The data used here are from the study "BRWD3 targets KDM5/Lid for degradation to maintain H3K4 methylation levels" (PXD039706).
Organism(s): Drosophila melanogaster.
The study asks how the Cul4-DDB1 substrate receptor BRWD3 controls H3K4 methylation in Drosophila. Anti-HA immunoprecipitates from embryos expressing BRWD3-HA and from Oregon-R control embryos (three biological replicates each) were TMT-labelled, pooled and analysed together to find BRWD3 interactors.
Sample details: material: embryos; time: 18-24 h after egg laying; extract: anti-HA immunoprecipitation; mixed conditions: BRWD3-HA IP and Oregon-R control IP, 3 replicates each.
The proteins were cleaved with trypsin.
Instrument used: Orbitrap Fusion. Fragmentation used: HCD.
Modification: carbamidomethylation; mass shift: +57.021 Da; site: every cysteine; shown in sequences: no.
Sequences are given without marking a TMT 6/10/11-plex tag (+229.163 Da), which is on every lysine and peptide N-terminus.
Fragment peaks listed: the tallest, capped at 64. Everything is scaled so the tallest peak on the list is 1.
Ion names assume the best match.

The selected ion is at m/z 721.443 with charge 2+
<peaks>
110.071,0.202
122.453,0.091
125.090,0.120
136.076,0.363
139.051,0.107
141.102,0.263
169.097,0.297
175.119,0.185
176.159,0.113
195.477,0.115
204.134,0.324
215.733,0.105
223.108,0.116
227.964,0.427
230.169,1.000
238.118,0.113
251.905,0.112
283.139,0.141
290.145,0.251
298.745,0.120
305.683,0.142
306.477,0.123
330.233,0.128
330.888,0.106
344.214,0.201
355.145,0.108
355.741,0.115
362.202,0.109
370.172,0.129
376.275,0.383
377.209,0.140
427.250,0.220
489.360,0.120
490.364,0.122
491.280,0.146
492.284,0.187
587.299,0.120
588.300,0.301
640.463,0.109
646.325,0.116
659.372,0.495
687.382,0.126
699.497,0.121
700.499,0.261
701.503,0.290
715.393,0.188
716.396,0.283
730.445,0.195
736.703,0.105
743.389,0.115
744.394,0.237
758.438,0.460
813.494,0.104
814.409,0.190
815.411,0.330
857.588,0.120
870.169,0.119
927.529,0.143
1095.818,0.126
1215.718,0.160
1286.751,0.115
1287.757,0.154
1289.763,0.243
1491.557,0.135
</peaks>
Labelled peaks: y(1) +K 376.275 | y(2) +L 489.360 | y(4) +PI 699.497 | b(2) +GG 344.214 | b(4) +QD 587.299 | b(6) +GV 743.389 | a(6) 715.393 | whole tag 230.169
Peptide call: GGQDGVPILK
Confidence in the match: probable, 90%
Close rivals: none in contention
PTMs: only the fixed ones | Formula: C59[13C]8H114N14[15N]2O18 | Theoretical neutral mass: 1440.8706 Da | Share of listed intensity explained: 18% | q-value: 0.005 | Order not shown by the fragments: G1-G2, Q3-D4, G5-V6, P7-I8